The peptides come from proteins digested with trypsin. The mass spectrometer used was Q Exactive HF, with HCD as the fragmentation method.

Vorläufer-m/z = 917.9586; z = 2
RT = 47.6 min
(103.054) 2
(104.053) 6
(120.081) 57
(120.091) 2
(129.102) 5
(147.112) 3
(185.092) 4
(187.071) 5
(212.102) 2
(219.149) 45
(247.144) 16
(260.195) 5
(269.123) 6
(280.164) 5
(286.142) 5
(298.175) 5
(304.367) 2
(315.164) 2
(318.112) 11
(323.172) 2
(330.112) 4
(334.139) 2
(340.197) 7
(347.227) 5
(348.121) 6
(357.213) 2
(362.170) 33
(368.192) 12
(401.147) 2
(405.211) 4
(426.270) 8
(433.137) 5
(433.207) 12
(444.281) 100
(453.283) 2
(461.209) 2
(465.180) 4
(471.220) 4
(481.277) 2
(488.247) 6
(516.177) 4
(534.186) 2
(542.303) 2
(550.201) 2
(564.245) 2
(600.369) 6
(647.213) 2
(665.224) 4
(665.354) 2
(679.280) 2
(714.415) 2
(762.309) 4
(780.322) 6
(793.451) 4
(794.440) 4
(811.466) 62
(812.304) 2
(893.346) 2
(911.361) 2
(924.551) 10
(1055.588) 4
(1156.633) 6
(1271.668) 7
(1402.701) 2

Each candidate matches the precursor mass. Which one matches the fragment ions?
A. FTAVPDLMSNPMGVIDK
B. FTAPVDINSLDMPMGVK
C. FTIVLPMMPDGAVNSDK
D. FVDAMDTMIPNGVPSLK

Selected: D, FVDAMDTMIPNGVPSLK.

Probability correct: 99%
Ions assigned: [(104.05, "imm(M)"), (120.08, "imm(F)"), (129.10, "y1-H2O"), (147.11, "y1"), (185.09, "PS internal"), (187.07, "DA internal"), (212.10, "PN internal"), (219.15, "a2"), (247.14, "b2"), (260.20, "y2"), (269.12, "PNG internal"), (280.16, "PSL-H2O internal"), (286.14, "VDA internal"), (298.18, "PSL internal"), (318.11, "DAM internal"), (330.11, "MDT-H2O internal"), (347.23, "y3"), (348.12, "MDT internal"), (362.17, "b3"), (368.19, "PNGV internal"), (405.21, "a4"), (426.27, "y4-H2O"), (433.14, "DAMD internal"), (433.21, "b4"), (444.28, "y4"), (564.25, "b5"), (600.37, "y6"), (679.28, "b6"), (714.42, "y7"), (762.31, "b7-H2O"), (780.32, "b7"), (793.45, "y8-H2O"), (794.44, "y8-NH3"), (811.47, "y8"), (893.35, "b8-H2O"), (911.36, "b8"), (924.55, "y9"), (1055.59, "y10"), (1156.63, "y11"), (1271.67, "y12"), (1402.70, "y13")]